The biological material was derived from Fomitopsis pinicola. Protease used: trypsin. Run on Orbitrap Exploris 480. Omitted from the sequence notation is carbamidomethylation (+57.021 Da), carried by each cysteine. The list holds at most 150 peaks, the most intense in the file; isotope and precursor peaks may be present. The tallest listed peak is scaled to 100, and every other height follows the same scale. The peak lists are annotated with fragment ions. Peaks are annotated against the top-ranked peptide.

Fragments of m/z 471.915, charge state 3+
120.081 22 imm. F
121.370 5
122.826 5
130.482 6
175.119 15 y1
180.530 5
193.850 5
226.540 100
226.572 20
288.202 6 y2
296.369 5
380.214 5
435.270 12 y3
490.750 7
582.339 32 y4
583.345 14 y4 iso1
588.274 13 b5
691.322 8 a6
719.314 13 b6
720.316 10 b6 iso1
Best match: SRETNMLFFLR [highly likely, 85%] or SRETNMIFFLR [less likely, 15%]
Calculated mass: 1412.7235 Da | Matched intensity: 46% | Backbone bonds with an ion: 6 of 10 | Neutral mass: 1412.723 Da | Residues the ladder does not order: S1-N5